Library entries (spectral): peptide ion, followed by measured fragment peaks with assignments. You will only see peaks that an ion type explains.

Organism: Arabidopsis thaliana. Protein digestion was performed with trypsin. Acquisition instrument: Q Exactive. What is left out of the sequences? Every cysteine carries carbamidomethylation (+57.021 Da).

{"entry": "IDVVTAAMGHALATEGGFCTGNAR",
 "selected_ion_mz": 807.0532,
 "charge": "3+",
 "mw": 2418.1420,
 "peaks": [[175.12,30,"y(1)+"],[187.11,9,"int(DV-CO)"],[201.12,53,"a(2)+"],[215.10,16,"int(DV)"],[229.12,87,"b(2)+"],[266.12,7,"int(GHA)"],[314.17,3,"int(DVV)"],[328.19,63,"b(3)+"],[397.17,7,"int(AMGH)"],[417.22,15,"y(4)+"],[518.27,29,"y(5)+"],[678.30,53,"y(6)+"],[882.39,37,"y(8)+"],[939.41,100,"y(9)+"],[996.96,7,"y(20)++"],[1066.54,13,"b(11)+"],[1068.46,36,"y(10)+"],[1169.50,64,"y(11)+"],[1240.54,73,"y(12)+"],[1353.62,61,"y(13)+"],[1407.63,3,"y(14)-NH3+"],[1424.66,48,"y(14)+"],[1618.74,3,"y(16)+"]]}
Probability correct: 99%

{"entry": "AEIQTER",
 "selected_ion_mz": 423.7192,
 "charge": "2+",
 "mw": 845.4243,
 "peaks": [[74.06,3,"T immonium"],[84.05,16,"E-H2O immonium"],[86.10,100,"L/I immonium"],[101.07,7,"Q immonium"],[102.06,34,"E immonium"],[112.09,2,"R-NH3 immonium"],[158.09,4,"y(1)-NH3+"],[173.09,66,"a(2)+"],[175.12,35,"y(1)+"],[201.09,48,"b(2)+"],[242.15,7,"int(IQ)"],[258.14,3,"y(4)-H2O++"],[287.14,2,"y(2)-NH3+"],[304.16,2,"y(2)+"],[388.18,4,"y(3)-NH3+"],[405.21,32,"y(3)+"],[515.26,9,"y(4)-H2O+"],[516.24,13,"y(4)-NH3+"],[533.27,46,"y(4)+"],[646.35,48,"y(5)+"],[775.39,2,"y(6)+"]]}
Probability correct: 99%

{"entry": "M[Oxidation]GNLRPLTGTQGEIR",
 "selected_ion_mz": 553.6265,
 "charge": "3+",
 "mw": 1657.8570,
 "peaks": [[158.09,15,"y(1)-NH3+"],[175.12,76,"y(1)+"],[271.18,2,"y(2)-NH3+"],[288.20,100,"y(2)+"],[474.27,75,"y(4)+"],[532.30,9,"parent-CH4SO+++"],[585.30,28,"y(5)-NH3+"],[602.33,39,"y(5)+"],[670.89,44,"y(12)++"],[703.37,7,"y(6)+"],[727.91,17,"y(13)++"],[728.41,19,"y(13)++ M+1"],[756.42,29,"y(14)++"],[760.39,49,"y(7)+"],[861.44,18,"y(8)+"],[1071.57,38,"y(10)+"]]}
Probability correct: 99%

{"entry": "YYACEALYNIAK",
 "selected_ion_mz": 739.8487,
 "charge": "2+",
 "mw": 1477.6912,
 "peaks": [[102.06,1,"E immonium"],[129.10,18,"y(1)-H2O+"],[130.09,6,"y(1)-NH3+"],[133.04,4,"C(cam) immonium"],[136.08,100,"Y immonium"],[147.11,8,"y(1)+"],[200.14,2,"y(2)-H2O+"],[201.09,3,"int(EA)"],[218.15,6,"y(2)+"],[228.13,2,"int(NI)"],[232.07,4,"int(AC)"],[278.11,7,"int(YN)"],[290.08,3,"int(CE)"],[299.14,45,"a(2)+"],[327.13,13,"b(2)+"],[331.23,1,"y(3)+"],[361.12,10,"int(ACE)"],[391.20,6,"int(LYN)"],[398.17,2,"b(3)+"],[432.15,4,"int(ACEA)"],[445.27,5,"y(4)+"],[474.20,1,"int(CEAL)"],[608.34,6,"y(5)+"],[721.42,3,"y(6)+"],[792.46,4,"y(7)+"],[921.50,2,"y(8)+"],[1081.54,3,"y(9)+"],[1152.56,4,"y(10)+"]]}
Probability correct: 90%